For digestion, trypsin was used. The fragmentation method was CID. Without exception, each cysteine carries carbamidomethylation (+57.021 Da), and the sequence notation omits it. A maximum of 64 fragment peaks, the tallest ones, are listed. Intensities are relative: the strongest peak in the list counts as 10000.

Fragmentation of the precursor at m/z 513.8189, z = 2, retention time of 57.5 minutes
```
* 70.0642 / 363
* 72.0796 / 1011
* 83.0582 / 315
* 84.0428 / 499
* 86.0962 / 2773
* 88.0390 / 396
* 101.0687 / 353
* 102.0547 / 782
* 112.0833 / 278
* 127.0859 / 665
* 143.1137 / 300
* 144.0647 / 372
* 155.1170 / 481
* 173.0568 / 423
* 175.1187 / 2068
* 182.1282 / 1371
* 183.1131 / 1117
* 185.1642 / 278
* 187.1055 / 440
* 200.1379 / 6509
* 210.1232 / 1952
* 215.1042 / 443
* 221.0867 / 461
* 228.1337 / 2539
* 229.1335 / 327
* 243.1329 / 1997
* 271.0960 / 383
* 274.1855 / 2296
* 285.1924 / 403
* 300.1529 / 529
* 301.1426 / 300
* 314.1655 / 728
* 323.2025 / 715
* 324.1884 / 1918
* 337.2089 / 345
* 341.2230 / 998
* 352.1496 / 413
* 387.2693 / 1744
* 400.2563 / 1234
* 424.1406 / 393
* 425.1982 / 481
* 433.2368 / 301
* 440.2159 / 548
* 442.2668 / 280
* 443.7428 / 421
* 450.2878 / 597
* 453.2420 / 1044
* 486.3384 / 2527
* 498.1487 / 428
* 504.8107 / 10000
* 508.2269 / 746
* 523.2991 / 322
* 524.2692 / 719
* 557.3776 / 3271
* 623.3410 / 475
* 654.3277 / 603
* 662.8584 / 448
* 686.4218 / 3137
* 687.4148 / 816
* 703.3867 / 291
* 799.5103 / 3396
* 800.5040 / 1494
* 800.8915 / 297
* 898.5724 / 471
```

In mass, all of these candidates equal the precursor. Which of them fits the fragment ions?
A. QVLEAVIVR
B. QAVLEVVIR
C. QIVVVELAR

Choice A (QVLEAVIVR). A count of matched b and y ions gives 11 for A, 4 for B and 4 for C.

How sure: 0.99
Annotated peaks: 175.1187 y1, 274.1855 y2, 387.2693 y3, 486.3384 y4, 557.3776 y5, 686.4218 y6, 799.5103 y7, 400.2563 y7²⁺, 898.5724 y8, 228.1337 b2, 341.2230 b3, 210.1232 b2-H2O, 323.2025 b3-H2O, 324.1884 b3-NH3, 453.2420 b4-NH3, 524.2692 b5-NH3, 623.3410 b6-NH3, 200.1379 a2, 504.8107 p-H2O²⁺, 243.1329 internal LE, 300.1529 internal EAV, 72.0796 Imm-V, 86.0962 Imm-L/I, 102.0547 Imm-E